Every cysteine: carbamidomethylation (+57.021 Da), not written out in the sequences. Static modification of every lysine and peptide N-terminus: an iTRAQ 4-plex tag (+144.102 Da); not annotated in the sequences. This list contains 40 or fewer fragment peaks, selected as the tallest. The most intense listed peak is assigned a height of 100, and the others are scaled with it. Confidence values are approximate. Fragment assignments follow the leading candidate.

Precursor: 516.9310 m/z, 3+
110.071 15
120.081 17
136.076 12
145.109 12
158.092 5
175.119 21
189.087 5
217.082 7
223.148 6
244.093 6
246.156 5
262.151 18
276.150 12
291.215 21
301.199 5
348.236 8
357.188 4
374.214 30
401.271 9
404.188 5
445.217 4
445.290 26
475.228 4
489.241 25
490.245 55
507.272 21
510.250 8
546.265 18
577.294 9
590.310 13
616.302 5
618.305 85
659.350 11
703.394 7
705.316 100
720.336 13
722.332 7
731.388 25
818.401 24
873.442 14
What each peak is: 175.119 y1 | 246.156 y2 | 374.214 y3 | 489.241 y4 | 705.316 y6 | 818.401 y7 | 276.150 b1 | 490.245 b3 | 618.305 b4 | 731.388 b5 | 158.092 y1-NH3 | 357.188 y3-NH3 | 590.310 a4 | 703.394 a5 | 189.087 int SE-CO | 217.082 int SE | 244.093 int DQ | 145.109 whole tag
Suggested sequence: MVDQLISEDQAR [99%]
PTMs: only the fixed ones
Calculated mass: 1547.7735 Da
Share of listed intensity explained: 63%
Backbone bonds with an ion: 9 of 11
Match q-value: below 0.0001
Protein: Ciliary microtubule inner protein 4 (Cimip4, Q9D9J2)
Protein positions: 142-153
Neutral mass: 1547.771 Da

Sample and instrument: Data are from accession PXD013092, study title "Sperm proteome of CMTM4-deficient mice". The material is from Mus musculus. Recorded for this sample: material: sperm; itraq mix: Cmtm4 knockout and wild type. Protein digestion was performed with trypsin. Data acquired on Q Exactive.